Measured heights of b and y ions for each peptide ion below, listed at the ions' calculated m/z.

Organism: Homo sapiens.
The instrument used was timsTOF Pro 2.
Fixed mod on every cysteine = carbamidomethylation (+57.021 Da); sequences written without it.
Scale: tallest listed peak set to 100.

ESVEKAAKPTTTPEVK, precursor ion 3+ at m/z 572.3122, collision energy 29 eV
246.181 45 y2
316.150 34 b3
436.740 100 y8²⁺
445.193 29 b4
470.759 43 b9²⁺
472.277 54 y4
500.787 45 y9²⁺
536.306 49 y10²⁺
571.824 54 y11²⁺
573.288 53 b5
573.324 84 y5
622.330 57 b12²⁺
635.872 47 y12²⁺
644.325 38 b6
674.372 62 y6
700.393 40 y13²⁺
715.362 42 b7
735.378 49 b14²⁺
749.927 80 y14²⁺
775.420 54 y7
784.912 65 b15²⁺
793.443 7 y15²⁺
843.457 32 b8
872.472 95 y8
1000.567 23 y9
1041.557 13 b10
1142.605 8 b11
1142.642 50 y11

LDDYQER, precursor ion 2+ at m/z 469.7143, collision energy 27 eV
229.118 9 b2
304.162 7 y2
344.145 7 b3
432.220 20 y3
507.209 4 b4
595.283 23 y4
635.267 4 b5
710.310 69 y5
764.310 4 b6
825.337 100 y6

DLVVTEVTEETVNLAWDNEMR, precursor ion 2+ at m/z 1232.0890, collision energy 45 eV
549.245 61 y4
657.345 47 b6
664.272 51 y5
756.414 72 b7
850.351 100 y6
921.388 53 y7
1034.472 53 y8
1148.515 73 y9
1247.584 81 y10
1348.631 52 y11
1429.706 30 b13
1542.790 63 b14

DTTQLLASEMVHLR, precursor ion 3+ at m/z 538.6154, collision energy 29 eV
288.203 71 y2
425.262 39 y3
436.226 82 y7²⁺
471.745 73 y8²⁺
524.330 22 y4
528.287 100 y9²⁺
584.829 87 y10²⁺
655.371 25 y5
784.413 53 y6
871.445 20 y7
942.483 44 y8
1055.567 21 y9

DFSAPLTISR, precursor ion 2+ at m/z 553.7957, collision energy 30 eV
262.151 8 y2
263.103 15 b2
350.135 15 b3
375.235 13 y3
476.283 17 y4
518.225 13 b5
589.367 23 y5
631.309 8 b6
686.420 100 y6
732.356 8 b7
757.457 18 y7
844.489 29 y8
845.440 7 b8
991.557 4 y9

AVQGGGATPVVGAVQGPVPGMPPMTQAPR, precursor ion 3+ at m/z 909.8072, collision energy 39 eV
272.172 30 y2
299.171 43 b3
343.209 32 y3
400.708 21 y7²⁺
413.214 30 b5
449.234 46 y8²⁺
470.236 28 b6
471.267 21 y4
514.754 38 y9²⁺
541.273 22 b7
572.315 32 y5
591.792 71 y11²⁺
641.326 28 y12²⁺
642.321 55 b8
689.852 60 y13²⁺
703.356 18 y6
718.363 100 y14²⁺
739.373 14 b9
782.392 24 y15²⁺
800.408 29 y7
831.926 48 y16²⁺
838.442 19 b10
867.445 14 y17²⁺
895.956 40 y18²⁺
897.461 39 y8
937.510 17 b11
994.532 10 b12
1028.502 14 y9
1043.550 30 y21²⁺
1065.569 10 b13
1085.523 19 y10
1164.637 9 b14
1182.576 88 y11
1186.614 30 y25²⁺
1215.125 27 y26²⁺
1292.696 23 b15
1349.717 10 b16
1545.838 4 b18

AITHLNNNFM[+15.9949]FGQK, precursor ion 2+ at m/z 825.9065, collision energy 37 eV
332.193 39 y3
423.235 74 b4
479.261 71 y4
536.319 63 b5
626.297 46 y5
650.362 24 b6
773.365 39 y6
878.448 100 b8
887.408 11 y7
1001.451 22 y8
1115.494 25 y9

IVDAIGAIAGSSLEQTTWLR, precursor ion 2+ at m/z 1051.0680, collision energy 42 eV
569.329 35 b6
640.366 32 b7
676.378 73 y5
753.451 72 b8
824.488 100 b9
1133.595 64 y9
1220.627 50 y10
1277.648 78 y11

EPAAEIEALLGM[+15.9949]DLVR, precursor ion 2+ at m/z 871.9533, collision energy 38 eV
369.177 63 b4
387.271 32 y3
498.219 39 b5
502.298 34 y4
611.304 23 b6
649.334 25 y5
706.355 100 y6
740.346 17 b7
811.383 25 b8
819.439 8 y7
924.467 31 b9
932.523 44 y8
1003.560 81 y9
1037.551 28 b10
1094.573 23 b11
1132.603 40 y10
1241.608 19 b12
1245.687 15 y11
1356.635 29 b13
1374.730 27 y12
1445.767 13 y13
1516.804 16 y14

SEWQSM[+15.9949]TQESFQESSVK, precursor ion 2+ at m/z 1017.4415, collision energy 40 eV
147.113 15 y1
333.213 92 y3
420.245 89 y4
531.220 37 b4
549.288 38 y5
618.252 100 b5
677.346 82 y6
765.287 85 b6
824.415 55 y7
866.335 95 b7
911.447 35 y8
994.393 45 b8
1040.490 92 y9
1123.436 92 b9
1168.548 35 y10
1269.596 77 y11
1357.536 18 b11
1416.631 91 y12

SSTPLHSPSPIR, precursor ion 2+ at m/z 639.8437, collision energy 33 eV
373.172 20 b4
486.256 26 b5
569.341 72 y5
623.315 100 b6
656.373 57 y6
710.347 7 b7
793.432 57 y7
894.432 15 b9
906.516 31 y8
991.484 39 b10
1003.568 42 y9
1104.568 15 b11

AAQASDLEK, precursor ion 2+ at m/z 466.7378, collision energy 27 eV
271.140 11 b3
276.155 8 y2
342.177 5 b4
389.239 7 y3
429.209 3 b5
504.266 9 y4
544.236 3 b6
591.298 51 y5
657.320 2 b7
662.336 100 y6
786.363 3 b8
790.394 42 y7
861.431 8 y8

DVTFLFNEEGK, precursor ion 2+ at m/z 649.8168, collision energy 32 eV
204.134 63 y2
215.103 53 b2
316.150 63 b3
462.219 81 y4
463.219 38 b4
576.262 42 y5
576.303 36 b5
723.331 26 y6
723.371 79 b6
836.415 100 y7
837.414 66 b7
983.483 89 y8
1084.531 56 y9

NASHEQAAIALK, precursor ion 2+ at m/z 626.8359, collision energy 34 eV
331.234 31 y3
410.178 30 b4
444.318 26 y4
515.355 6 y5
539.221 84 b5
586.392 52 y6
667.279 32 b6
714.451 25 y7
738.317 23 b7
809.354 73 b8
843.493 100 y8
922.438 45 b9
980.552 21 y9
993.475 6 b10
1067.584 27 y10
1106.559 16 b11